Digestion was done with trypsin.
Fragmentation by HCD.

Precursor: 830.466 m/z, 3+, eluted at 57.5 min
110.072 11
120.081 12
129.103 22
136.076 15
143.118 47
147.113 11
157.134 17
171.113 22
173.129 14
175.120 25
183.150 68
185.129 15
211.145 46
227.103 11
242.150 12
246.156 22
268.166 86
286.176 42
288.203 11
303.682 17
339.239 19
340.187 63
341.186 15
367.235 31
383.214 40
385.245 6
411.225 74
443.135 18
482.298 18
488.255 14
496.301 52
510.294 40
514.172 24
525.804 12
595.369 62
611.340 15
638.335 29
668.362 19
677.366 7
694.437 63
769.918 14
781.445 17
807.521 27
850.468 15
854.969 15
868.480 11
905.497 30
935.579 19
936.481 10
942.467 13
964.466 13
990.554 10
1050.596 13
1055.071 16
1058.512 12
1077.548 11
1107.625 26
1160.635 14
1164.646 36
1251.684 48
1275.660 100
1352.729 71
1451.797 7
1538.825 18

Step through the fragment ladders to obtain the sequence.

The neutral mass of the precursor (m/z 830.466, 3+) is 2488.376 Da.

y series, reading in from the C-terminus, initial value water plus a proton (19.018):
y1 175.120: +156.102 = R
y2 246.156: +71.036 = A
y3 383.214: +137.058 = H
y4 496.301: +113.087 = L/I
y5 595.369: +99.068 = V
y6 694.437: +99.068 = V
y7 807.521: +113.084 = L/I
y8 935.579: +128.058 = Q
y9 1050.596: +115.017 = D
y10 1107.625: +57.029 = G
y11 1164.646: +57.021 = G
y12 1251.684: +87.038 = S
y13 1352.729: +101.045 = T
y14 1451.797: +99.068 = V
y15 1538.825: +87.028 = S
Step from the final y ion to the whole peptide (MH+): 950.56 = a gap, left open

Stepping through the b ions from the N-terminus, beginning from a proton (1.007):
b2 171.113: +170.106 = perhaps A + V, or G + L/I (order unknown)
b3 268.166: +97.053 = P
b5 510.294: +242.128 = perhaps E + L/I, or K + N (order unknown)
b(n) 781.445: +271.151 = a gap, left open

From b 781.445, y 1538.825 and the neutral mass: 170.12 = perhaps A + V, or G + L/I (order unknown)

Putting the steps together: [170.106 Da]P[242.128 Da][271.151 Da][170.12 Da]SVTSGGDQLVVLHAR. This is not a full sequence. I and L are not distinguished.

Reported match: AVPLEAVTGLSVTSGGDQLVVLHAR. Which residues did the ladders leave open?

170.106: AV, 170.106 by calculation
242.128: LE, 242.127 by calculation
271.151: AVT, 271.153 by calculation
170.12: GL, 170.106 by calculation
Its calculated mass is 2488.365 Da, and the precursor gives 2488.376.

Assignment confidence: 99%
Peak assignments: 268.17 b3 | 411.23 int PLEA | 1352.73 y13 | 183.15 int PL-CO | 694.44 y6 | 340.19 int PLE | 595.37 y5 | 496.30 y4 | 1251.68 y12 | 143.12 a2 | 211.15 int PL | 383.21 y3 | 510.29 b5 | 1164.65 y11 | 905.50 y18++ | 807.52 y7 | 1107.63 y10 | 175.12 y1 | 246.16 y2 | 171.11 b2 | 935.58 y8 | 668.36 y13-NH3++ | 1538.83 y15 | 482.30 a5 | 781.45 b8 | 1055.07 y21++ | 854.97 y17++ | 611.34 int PLEAVT | 769.92 y15++ | 1050.60 y9 | 525.80 y9++ | 242.15 int QL | 110.07 immonium H | 990.55 y20++ | 1451.80 y14